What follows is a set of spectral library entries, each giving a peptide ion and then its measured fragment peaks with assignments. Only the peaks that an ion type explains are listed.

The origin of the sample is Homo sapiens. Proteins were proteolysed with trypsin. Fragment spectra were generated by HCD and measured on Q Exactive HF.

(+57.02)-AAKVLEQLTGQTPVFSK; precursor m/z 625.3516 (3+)
129.066 Th, 119 (b1)
129.102 Th, 191 (y1-H2O)
130.087 Th, 70 (y1-NH3)
147.113 Th, 124 (y1)
159.077 Th, 90 (TG internal)
169.133 Th, 125 (PV-CO internal)
185.165 Th, 61 (VL-CO internal)
186.087 Th, 71 (GQ internal)
187.144 Th, 95 (LT-CO internal)
197.128 Th, 232 (PV internal)
213.159 Th, 82 (VL internal)
215.139 Th, 109 (LT internal)
216.135 Th, 66 (y2-H2O)
234.144 Th, 244 (y2)
240.097 Th, 67 (EQ-H2O internal)
258.109 Th, 57 (EQ internal)
287.134 Th, 150 (TGQ internal)
298.177 Th, 64 (TPV internal)
311.170 Th, 167 (b3-NH3)
328.198 Th, 149 (b3)
335.200 Th, 113 (b6++)
344.196 Th, 123 (PVF internal)
381.213 Th, 502 (y3)
388.182 Th, 69 (TGQT internal)
410.242 Th, 146 (b4-NH3)
427.267 Th, 369 (b4)
480.281 Th, 77 (y4)
506.298 Th, 109 (b9++)
523.325 Th, 65 (b5-NH3)
540.350 Th, 354 (b5)
559.321 Th, 68 (y5-H2O)
577.335 Th, 999 (y5)
652.367 Th, 37 (b6-NH3)
660.368 Th, 82 (y6-H2O)
669.393 Th, 460 (b6)
678.383 Th, 326 (y6)
780.423 Th, 116 (b7-NH3)
789.420 Th, 142 (y7-NH3)
797.450 Th, 675 (b7)
806.440 Th, 100 (y7)
845.452 Th, 81 (y8-H2O)
863.461 Th, 661 (y8)
910.535 Th, 124 (b8)
946.494 Th, 79 (y9-H2O)
947.497 Th, 80 (y9-H2O isotope)
964.510 Th, 575 (y9)
1077.586 Th, 78 (y10)
Estimated confidence: strong